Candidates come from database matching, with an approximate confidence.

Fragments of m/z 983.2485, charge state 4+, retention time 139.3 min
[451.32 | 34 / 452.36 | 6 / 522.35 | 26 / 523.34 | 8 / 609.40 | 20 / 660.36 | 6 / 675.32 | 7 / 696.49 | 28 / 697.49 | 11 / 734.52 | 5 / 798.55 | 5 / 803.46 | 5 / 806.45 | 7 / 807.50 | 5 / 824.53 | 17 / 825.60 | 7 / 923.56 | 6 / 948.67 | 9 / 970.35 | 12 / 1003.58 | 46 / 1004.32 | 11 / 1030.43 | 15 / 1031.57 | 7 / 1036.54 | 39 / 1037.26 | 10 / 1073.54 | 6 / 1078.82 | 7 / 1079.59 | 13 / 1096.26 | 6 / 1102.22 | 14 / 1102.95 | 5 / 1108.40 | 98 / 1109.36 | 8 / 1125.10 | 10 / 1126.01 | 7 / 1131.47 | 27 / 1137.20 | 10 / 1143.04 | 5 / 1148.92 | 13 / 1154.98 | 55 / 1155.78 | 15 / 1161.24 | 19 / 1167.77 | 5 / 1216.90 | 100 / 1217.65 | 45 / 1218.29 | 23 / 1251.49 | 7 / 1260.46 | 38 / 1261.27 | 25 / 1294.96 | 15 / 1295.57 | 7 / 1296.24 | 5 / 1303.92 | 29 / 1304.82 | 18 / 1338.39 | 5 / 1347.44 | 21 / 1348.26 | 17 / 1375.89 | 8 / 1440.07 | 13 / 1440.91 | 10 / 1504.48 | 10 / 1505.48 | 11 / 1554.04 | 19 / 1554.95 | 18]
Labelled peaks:
451.32	y1
522.35	y2
609.40	y3
696.49	y4
824.53	y5
923.56	y6
1216.90	b17²⁺
1260.46	b18²⁺
1303.92	b19²⁺
1347.44	b20²⁺
1375.89	b21²⁺
1440.07	b22²⁺
1504.48	b23²⁺
1554.04	b24²⁺
806.45	y5-H2O
1137.20	y18-H2O²⁺
1338.39	b20-H2O²⁺
452.36	y1 iso1
523.34	y2 iso1
697.49	y4 iso1
825.60	y5 iso1
Ranked matches:
#1 [+304.2071]-DIENQYETQITQIEH[+57.0215]EVSSSGQEVQSSAK[+304.2071] | 0.30
#2 [+304.2071]-D[+57.0215]IENQYETQITQIEHEVSSSGQEVQSSAK[+304.2071] | 0.15
#3 [+304.2071]-DIENQYE[+57.0215]TQITQIEHEVSSSGQEVQSSAK[+304.2071] | 0.10
#4 [+304.2071]-DIE[+57.0215]NQYETQITQIEHEVSSSGQEVQSSAK[+304.2071] | 0.10
Positional isomers that this scan does not fully resolve.
Precursor neutral mass: 3928.965 Da

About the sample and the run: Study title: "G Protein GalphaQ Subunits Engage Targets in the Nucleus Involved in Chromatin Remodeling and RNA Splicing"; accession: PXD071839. This sample is of Homo sapiens origin. The sample: strain: HEK293A; material: cells; extract: streptavidin pulldown of biotinylated proteins; multiplexed conditions: Galphaq(Q209L)-TurboID, Galphaq(wild type)-TurboID, TurboID-CaaX control. Digestion of the proteins employed trypsin. Instrument = Orbitrap Fusion; fragmentation = CID. The fragment scans are low resolution (about ±0.5 m/z).